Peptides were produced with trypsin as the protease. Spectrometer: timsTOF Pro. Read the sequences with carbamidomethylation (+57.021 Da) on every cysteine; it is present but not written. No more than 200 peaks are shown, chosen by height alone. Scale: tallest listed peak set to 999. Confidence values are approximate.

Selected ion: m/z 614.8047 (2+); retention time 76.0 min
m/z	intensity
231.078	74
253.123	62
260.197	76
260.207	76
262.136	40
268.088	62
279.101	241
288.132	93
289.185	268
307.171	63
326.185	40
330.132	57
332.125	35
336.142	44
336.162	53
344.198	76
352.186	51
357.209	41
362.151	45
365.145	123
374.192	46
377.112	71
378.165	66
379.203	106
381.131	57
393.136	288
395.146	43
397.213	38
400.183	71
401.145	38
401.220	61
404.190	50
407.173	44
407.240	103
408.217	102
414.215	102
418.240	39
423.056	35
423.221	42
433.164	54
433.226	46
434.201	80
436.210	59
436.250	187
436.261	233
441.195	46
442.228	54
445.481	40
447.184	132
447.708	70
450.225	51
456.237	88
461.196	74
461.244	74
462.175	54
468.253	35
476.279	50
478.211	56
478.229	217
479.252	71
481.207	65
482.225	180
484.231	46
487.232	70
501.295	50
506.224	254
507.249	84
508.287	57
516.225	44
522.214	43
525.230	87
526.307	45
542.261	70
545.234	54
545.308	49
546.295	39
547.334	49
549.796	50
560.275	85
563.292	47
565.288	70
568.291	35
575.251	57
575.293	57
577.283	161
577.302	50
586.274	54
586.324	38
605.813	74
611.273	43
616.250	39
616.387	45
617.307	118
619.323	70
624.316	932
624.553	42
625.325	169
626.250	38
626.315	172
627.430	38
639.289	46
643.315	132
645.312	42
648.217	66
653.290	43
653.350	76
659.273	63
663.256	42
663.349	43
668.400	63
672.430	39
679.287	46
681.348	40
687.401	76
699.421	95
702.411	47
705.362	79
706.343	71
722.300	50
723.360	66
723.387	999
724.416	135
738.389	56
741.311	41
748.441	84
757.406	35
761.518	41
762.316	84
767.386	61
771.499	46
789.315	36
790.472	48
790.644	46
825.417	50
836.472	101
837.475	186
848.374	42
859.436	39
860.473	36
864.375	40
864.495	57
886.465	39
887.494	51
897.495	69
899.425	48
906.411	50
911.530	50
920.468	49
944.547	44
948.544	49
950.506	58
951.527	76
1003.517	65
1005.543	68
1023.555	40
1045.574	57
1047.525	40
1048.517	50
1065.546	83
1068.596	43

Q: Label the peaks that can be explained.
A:
289.185 → y3 +AAK
436.261 → y4 +F
624.316 → y6 +GM
723.387 → y7 +V
836.472 → y8 +L
950.506 → y9 +N
1065.546 → y10 +D
279.101 → b2 +YD
393.136 → b3 +N
506.224 → b4 +L
1047.525 → y10-H2O
1048.517 → y10-NH3
365.145 → a3
478.229 → a4
401.220 → internal LVGM
407.173 → internal GMFA
442.228 → internal DNLV
625.325 → y6 isotope

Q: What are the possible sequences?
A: YDNLVGMFAAK
Probability correct: 0.99